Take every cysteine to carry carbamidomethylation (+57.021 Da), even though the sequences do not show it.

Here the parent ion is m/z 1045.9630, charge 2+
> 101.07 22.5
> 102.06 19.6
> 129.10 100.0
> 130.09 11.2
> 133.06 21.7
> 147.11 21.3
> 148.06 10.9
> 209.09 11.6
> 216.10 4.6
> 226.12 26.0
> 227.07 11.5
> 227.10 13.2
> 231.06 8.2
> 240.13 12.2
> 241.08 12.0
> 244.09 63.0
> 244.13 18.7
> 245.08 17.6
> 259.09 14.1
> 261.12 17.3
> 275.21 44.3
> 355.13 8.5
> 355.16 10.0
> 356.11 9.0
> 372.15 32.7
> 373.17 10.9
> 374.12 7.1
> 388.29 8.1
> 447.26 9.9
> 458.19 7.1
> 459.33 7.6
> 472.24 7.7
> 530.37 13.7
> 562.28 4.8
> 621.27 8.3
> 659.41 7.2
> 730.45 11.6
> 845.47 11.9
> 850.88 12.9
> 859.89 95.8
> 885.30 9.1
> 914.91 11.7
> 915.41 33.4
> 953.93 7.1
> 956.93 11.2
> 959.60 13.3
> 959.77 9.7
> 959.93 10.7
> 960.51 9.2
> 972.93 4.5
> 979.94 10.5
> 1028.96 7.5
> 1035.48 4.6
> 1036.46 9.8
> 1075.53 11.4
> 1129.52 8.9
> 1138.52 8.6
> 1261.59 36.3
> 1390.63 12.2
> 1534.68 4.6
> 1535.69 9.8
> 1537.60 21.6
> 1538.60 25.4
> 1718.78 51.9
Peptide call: DQQPSGSEGEDDDAEAALKK at M+1 - 0.90
PTMs: none
Chemical formula: C83H132N24O39
Calculated mass: 2088.9084 Da
Matched intensity: 68%
Cleavages seen: 15 of 19
Protein: THUMP domain-containing protein 1 (THUMPD1, Q9NXG2)
Protein's organism: Homo sapiens
Neutral mass: 2089.911 Da (M+1 peak)
Fragment assignments:
* 129.10 = y1-H2O
* 859.89 = y17++
* 244.09 = b2
* 1718.78 = y17
* 275.21 = y2
* 1261.59 = y12
* 915.41 = y18-NH3++
* 372.15 = b3
* 226.12 = internal-QP
* 101.07 = imm. Q
* 147.11 = y1
* 102.06 = imm. E
* 245.08 = internal-ED
* 530.37 = y5
* 850.88 = y17-H2O++
* 1390.63 = y13
* 845.47 = y8
* 914.91 = y18-H2O++
* 730.45 = y7
* 227.07 = b2-NH3
* 1075.53 = y10
* 130.09 = y1-NH3
* 1036.46 = prec-H2O++
* 1535.69 = y15 M+1
* 960.51 = y9
* 355.13 = b3-NH3
* 231.06 = internal-DD
* 388.29 = y3
* 459.33 = y4
* 659.41 = y6
* 458.19 = internal-PSGSE
* 1534.68 = y15
* 216.10 = a2

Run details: The material is from Homo sapiens. The sample: material: bladder tissue; method: LC-MS/MS, Q Exactive HF. Peptides were generated by digestion with trypsin. The fragments were produced by HCD.